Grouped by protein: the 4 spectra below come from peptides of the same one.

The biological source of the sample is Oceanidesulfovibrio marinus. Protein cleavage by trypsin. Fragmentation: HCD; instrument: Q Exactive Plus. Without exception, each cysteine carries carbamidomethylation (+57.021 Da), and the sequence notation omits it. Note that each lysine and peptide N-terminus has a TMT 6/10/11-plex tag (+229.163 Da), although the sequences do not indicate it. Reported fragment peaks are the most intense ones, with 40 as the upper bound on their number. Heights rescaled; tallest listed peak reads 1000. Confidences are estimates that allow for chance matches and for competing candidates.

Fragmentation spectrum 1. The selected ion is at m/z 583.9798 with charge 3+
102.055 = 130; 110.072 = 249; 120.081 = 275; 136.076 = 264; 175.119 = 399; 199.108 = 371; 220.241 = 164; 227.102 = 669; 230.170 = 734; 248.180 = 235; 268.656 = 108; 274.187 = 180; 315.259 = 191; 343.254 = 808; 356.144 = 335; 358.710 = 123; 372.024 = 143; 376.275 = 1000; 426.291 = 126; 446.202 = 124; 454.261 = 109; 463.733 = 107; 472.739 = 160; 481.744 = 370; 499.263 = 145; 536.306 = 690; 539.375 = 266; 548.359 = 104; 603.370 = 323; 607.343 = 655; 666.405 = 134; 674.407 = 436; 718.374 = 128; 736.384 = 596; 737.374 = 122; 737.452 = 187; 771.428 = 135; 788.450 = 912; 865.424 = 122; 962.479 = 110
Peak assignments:
376.275,y1+ +K
536.306,y2+ +C
268.656,y2++
607.343,y3+ +A
736.384,y4+ +E
865.424,y5+ +E
962.479,y6+ +P
481.744,y6++
343.254,b1+ +I
603.370,b3+ +PY
674.407,b4+ +A
788.450,b5+ +N
718.374,y4-H2O+
472.739,y6-H2O++
771.428,b5-NH3+
315.259,a1+
199.108,internal PE-CO
227.102,internal PE
356.144,internal PEE
446.202,internal PYAN
102.055,Imm-E
136.076,Imm-Y
230.170,tag ion
Putative IDs:
#1 IPYANPEEACK (99%)

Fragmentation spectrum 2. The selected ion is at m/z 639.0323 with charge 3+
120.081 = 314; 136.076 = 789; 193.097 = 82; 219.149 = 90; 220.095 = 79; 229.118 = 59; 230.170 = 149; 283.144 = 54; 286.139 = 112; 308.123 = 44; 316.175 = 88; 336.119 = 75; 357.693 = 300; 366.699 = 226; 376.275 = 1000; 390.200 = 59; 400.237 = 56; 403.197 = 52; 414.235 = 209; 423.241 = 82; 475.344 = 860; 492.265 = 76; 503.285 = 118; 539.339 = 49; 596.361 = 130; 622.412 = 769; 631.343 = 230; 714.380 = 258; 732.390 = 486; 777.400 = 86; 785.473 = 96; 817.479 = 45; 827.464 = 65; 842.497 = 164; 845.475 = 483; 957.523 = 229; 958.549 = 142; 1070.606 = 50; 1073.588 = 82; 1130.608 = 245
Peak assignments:
376.275,y1+ +K
475.344,y2+ +V
622.412,y3+ +F
785.473,y4+ +Y
842.497,y5+ +G
957.523,y6+ +D
1070.606,y7+ +I
390.200,b1+ +C
503.285,b2+ +I
631.343,b3+ +Q
732.390,b4+ +T
845.475,b5+ +L
1073.588,b7+ +ID
1130.608,b8+ +G
714.380,b4-H2O+
827.464,b5-H2O+
817.479,a5+
229.118,internal ID
286.139,internal IDG
336.119,internal DGY
120.081,Imm-F
136.076,Imm-Y
230.170,tag ion
Putative IDs:
#1 CIQTLIDGYFVK (99%)

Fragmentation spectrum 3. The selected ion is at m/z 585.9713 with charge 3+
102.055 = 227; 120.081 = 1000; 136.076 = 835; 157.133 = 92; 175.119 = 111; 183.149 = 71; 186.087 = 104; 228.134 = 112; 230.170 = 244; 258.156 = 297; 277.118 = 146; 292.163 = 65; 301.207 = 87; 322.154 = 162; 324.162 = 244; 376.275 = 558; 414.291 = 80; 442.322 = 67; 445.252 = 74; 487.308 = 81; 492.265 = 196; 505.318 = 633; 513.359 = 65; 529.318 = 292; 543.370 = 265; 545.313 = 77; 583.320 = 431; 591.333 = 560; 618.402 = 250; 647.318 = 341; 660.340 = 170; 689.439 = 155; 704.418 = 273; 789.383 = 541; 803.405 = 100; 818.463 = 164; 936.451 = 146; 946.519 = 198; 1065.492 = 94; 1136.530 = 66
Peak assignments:
175.119,y1+ +R
322.154,y2+ +M(ox)
647.318,y5+ +PLD
324.162,y5++
492.265,b2+ +DF
591.333,b3+ +V
704.418,b4+ +I
818.463,b5+ +N
946.519,b7+ +AG
258.156,y2-CH4SO+
583.320,y5-CH4SO+
292.163,y5-CH4SO++
803.405,y7-CH4SO+
186.087,internal NA
228.134,internal IN
120.081,Imm-F
136.076,Imm-Y
230.170,tag ion
Putative IDs:
#1 DFVINAGYPLDM(ox)R (99%)

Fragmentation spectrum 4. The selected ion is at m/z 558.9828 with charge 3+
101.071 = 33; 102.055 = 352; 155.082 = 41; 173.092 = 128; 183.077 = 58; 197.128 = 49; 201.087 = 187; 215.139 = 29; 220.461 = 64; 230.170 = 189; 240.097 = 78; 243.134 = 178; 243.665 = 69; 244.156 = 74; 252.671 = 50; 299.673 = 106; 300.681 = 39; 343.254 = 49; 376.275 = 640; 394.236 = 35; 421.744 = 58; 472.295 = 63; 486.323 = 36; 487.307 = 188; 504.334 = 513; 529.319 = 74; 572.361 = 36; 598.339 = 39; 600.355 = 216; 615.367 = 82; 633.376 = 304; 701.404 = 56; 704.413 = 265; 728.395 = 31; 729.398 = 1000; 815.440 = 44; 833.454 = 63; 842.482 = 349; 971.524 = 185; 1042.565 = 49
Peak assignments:
376.275,y1+ +K
504.334,y2+ +Q
252.671,y2++
633.376,y3+ +E
704.413,y4+ +A
833.454,y5+ +E
343.254,b1+ +L
472.295,b2+ +E
529.319,b3+ +G
600.355,b4+ +A
729.398,b5+ +E
842.482,b6+ +L
971.524,b7+ +E
1042.565,b8+ +A
486.323,y2-H2O+
487.307,y2-NH3+
244.156,y2-NH3++
615.367,y3-H2O+
815.440,y5-H2O+
572.361,a4+
701.404,a5+
173.092,internal AE-CO
183.077,internal AE-H2O
201.087,internal AE
215.139,internal EL-CO
243.134,internal EL
101.071,Imm-Q
102.055,Imm-E
230.170,tag ion
Putative IDs:
#1 LEGAELEAEQK (99%)

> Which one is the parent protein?
sulfate adenylyltransferase (sat, A0A6P1ZKR7).

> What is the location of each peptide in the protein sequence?
LEGAELEAEQK (18-28), CIQTLIDGYFVK (253-264), DFVINAGYPLDMR (265-277), IPYANPEEACK (324-334).

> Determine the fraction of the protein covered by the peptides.
47 of 428 residues covered (11%).